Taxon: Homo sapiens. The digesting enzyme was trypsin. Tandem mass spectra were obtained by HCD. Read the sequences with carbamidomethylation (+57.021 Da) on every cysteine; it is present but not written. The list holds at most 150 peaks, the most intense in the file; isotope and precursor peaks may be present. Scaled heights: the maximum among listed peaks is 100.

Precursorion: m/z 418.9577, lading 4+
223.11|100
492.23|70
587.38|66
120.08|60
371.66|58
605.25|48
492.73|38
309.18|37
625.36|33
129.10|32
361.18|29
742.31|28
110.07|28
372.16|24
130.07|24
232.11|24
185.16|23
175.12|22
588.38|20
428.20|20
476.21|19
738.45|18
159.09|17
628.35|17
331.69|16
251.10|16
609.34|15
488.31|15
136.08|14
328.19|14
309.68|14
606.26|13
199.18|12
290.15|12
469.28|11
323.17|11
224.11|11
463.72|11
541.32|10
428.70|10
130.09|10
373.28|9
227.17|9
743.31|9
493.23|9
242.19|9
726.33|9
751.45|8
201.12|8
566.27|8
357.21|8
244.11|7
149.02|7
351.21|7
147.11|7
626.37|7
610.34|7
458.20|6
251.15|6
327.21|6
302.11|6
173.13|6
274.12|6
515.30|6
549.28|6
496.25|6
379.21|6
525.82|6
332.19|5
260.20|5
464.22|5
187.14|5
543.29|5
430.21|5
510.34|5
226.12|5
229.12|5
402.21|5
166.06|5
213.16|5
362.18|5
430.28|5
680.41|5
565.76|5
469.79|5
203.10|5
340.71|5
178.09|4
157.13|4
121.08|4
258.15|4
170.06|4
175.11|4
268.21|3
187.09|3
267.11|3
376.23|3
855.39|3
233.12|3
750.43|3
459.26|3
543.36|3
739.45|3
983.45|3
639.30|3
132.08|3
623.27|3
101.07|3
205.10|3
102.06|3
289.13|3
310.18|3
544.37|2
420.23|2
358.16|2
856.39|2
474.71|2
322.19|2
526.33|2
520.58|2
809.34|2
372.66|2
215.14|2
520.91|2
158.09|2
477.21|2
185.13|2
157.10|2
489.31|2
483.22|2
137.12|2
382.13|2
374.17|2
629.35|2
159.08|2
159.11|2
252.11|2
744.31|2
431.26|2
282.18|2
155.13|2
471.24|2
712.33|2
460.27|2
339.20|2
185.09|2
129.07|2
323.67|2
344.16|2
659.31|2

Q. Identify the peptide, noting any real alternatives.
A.
  LKDWFGALHEDAN(deam)R, probability 99%

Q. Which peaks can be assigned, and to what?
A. y1 175.12; y2 290.15; y3 361.18; y4 476.21; y5 605.25; y6 742.31; y6++ 371.66; y7 855.39; y7++ 428.20; y8++ 463.72; y9 983.45; y9++ 492.23; y10++ 565.76; y13+++ 520.58; b2 242.19; b3 357.21; b4 543.29; y1-NH3 158.09; y3-NH3 344.16; y4-H2O 458.20; y9-H2O++ 483.22; b3-H2O 339.20; internal ALH 322.19; internal GALH 379.21; internal HED 382.13; internal KDW 430.21; imm E 102.06; imm H 110.07; imm F 120.08; imm W 159.09; imm F isotope 121.08; y3 isotope 362.18; y6++ isotope 372.16; y6++ 2nd isotope 372.66; y7++ isotope 428.70; y8++ isotope 464.22; y9++ isotope 492.73; y9++ 2nd isotope 493.23; y13+++ isotope 520.91; y5 isotope 606.26; y6 isotope 743.31; y6 2nd isotope 744.31; y7 isotope 856.39